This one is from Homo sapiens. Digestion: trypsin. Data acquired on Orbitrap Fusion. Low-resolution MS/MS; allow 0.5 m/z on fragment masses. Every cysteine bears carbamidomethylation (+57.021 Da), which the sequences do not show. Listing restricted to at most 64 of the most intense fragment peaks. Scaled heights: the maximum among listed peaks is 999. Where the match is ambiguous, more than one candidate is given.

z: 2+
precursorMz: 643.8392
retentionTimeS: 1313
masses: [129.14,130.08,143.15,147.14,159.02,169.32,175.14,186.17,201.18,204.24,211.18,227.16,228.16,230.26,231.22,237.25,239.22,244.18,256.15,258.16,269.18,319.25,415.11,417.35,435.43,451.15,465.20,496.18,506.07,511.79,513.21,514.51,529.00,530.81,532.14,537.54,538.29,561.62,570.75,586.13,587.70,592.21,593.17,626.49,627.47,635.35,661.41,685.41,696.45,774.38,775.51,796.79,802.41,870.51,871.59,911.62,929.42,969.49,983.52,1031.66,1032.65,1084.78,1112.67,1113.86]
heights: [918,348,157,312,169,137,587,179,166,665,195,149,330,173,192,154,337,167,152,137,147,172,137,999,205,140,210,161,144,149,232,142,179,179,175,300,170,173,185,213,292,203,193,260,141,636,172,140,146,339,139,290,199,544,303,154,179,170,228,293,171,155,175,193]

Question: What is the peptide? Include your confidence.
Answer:
#1 VRQELEDLER - 99%

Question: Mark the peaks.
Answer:
417.35,y3
175.14,y1
870.51,b7
774.38,y6
239.22,b2-NH3
228.16,a2
871.59,b7 iso1
1031.66,y8
626.49,b5
513.21,b4
983.52,b8
1112.67,b9
532.14,y4
661.41,y5
1032.65,y8 iso1
496.18,b4-NH3
256.15,b2
627.47,b5 iso1
775.51,y6 iso1

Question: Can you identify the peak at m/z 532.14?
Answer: At m/z 532.14: y4, corresponding to the last 4 residues (DLER), charge 1+.

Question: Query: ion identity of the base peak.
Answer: The ion at m/z 417.35 is y3, corresponding to the last 3 residues (LER), charge 1+.

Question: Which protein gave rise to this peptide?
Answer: Dickkopf-related protein 3 (DKK3, Q9UBP4), residues 317 to 326.

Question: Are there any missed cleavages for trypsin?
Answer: After R2; 1 in total.